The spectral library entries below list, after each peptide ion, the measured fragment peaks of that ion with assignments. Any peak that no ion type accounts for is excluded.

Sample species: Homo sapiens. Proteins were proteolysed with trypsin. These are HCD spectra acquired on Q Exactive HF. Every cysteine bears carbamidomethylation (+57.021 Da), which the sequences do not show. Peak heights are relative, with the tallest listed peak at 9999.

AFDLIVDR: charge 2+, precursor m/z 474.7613
m/z 112.088 I 134 immonium R-NH3
m/z 120.081 I 9999 immonium F
m/z 158.093 I 362 y1-NH3
m/z 175.119 I 3672 y1
m/z 185.165 I 294 int(IV-CO)
m/z 191.118 I 7660 a2
m/z 199.181 I 337 int(LI-CO)
m/z 201.124 I 826 int(DL-CO)
m/z 213.160 I 285 int(IV)
m/z 219.113 I 2057 b2
m/z 227.176 I 293 int(LI)
m/z 229.119 I 554 int(DL)
m/z 235.109 I 237 int(FD-CO)
m/z 263.102 I 1203 int(FD)
m/z 273.120 I 635 y2-NH3
m/z 290.145 I 442 y2
m/z 334.140 I 2888 b3
m/z 342.204 I 527 int(DLI)
m/z 372.187 I 435 y3-NH3
m/z 376.186 I 155 int(FDL)
m/z 389.215 I 2367 y3
m/z 502.299 I 3012 y4
m/z 615.383 I 2477 y5
m/z 712.402 I 143 y6-H2O
m/z 730.409 I 5331 y6
m/z 877.477 I 206 y7
Assignment confidence: 99%

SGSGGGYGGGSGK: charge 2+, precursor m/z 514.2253
m/z 117.066 I 5019 a2
m/z 129.103 I 6703 y1-H2O
m/z 130.086 I 1811 y1-NH3
m/z 136.076 I 2182 immonium Y
m/z 145.061 I 9999 b2
m/z 147.113 I 2129 y1
m/z 204.135 I 2529 y2
m/z 214.081 I 2551 b3-H2O
m/z 232.094 I 2262 b3
m/z 291.166 I 2361 y3
m/z 405.208 I 2954 y5
m/z 433.193 I 2336 y11-H2O^2+
m/z 461.706 I 2585 y12-H2O^2+
m/z 462.229 I 7655 y6
m/z 625.296 I 2759 y7
m/z 682.319 I 4021 y8
m/z 739.332 I 4870 y9
m/z 796.359 I 5322 y10
m/z 883.383 I 2239 y11
Assignment confidence: 99%

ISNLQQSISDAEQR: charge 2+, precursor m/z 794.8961
m/z 175.119 I 2978 y1
m/z 200.139 I 2004 int(NL-CO)
m/z 202.083 I 1806 int(SN)
m/z 228.135 I 2207 int(NL)
m/z 242.150 I 1483 int(LQ)
m/z 257.123 I 1828 int(QQ)
m/z 297.155 I 3332 b3-H2O
m/z 303.177 I 3401 y2
m/z 315.165 I 8241 b3
m/z 400.256 I 1822 a4
m/z 428.249 I 1806 b4
m/z 503.254 I 3364 y4
m/z 705.317 I 5922 y6
m/z 818.394 I 3464 y7
m/z 905.436 I 9999 y8
m/z 1016.459 I 1987 y9-NH3
m/z 1033.494 I 8993 y9
m/z 1144.516 I 3457 y10-NH3
m/z 1161.538 I 7031 y10
m/z 1274.624 I 2322 y11
Assignment confidence: 99%